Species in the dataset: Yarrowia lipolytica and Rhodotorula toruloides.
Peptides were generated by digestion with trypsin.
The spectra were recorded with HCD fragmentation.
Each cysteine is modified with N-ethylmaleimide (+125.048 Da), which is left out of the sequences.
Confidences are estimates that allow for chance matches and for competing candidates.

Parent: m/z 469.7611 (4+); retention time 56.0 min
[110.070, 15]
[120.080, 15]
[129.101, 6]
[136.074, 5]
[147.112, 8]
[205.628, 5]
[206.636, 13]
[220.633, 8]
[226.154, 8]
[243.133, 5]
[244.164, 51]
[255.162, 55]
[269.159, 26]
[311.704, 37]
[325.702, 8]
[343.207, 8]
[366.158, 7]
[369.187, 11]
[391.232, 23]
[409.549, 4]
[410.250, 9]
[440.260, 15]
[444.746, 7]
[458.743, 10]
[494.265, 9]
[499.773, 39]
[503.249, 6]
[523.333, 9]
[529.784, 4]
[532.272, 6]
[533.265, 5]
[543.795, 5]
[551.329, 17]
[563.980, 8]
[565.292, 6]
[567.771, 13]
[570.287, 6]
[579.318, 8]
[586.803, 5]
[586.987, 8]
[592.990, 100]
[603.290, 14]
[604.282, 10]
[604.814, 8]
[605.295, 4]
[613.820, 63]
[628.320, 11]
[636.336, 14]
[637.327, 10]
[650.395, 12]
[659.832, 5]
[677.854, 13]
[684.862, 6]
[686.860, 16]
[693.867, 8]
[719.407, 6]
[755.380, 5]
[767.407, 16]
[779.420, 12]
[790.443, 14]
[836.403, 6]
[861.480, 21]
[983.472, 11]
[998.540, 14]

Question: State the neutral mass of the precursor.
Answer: 1875.015 Da, which is the difference m/z − 1.00728 multiplied by 4.

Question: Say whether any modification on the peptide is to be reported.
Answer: Negative.

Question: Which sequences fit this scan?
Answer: VSRPPLPMHAANTLFPK [99%]

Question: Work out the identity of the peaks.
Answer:
- 147.112: y1
- 244.164: y2
- 391.232: y3
- 719.407: y6
- 790.443: y7
- 861.480: y8
- 998.540: y9
- 499.773: y9^2
- 565.292: y10^2
- 613.820: y11^2
- 409.549: y11^3
- 767.407: y14^2
- 563.980: y15^3
- 592.990: y16^3
- 343.207: b3
- 440.260: b4
- 220.633: b4^2
- 269.159: b5^2
- 650.395: b6
- 325.702: b6^2
- 543.795: b10^2
- 579.318: b11^2
- 636.336: b12^2
- 686.860: b13^2
- 129.101: y1-H2O
- 226.154: y2-H2O
- 604.814: y11-H2O^2
- 677.854: b13-H2O^2
- 366.158: PMH internal
- 110.070: immonium H
- 120.080: immonium F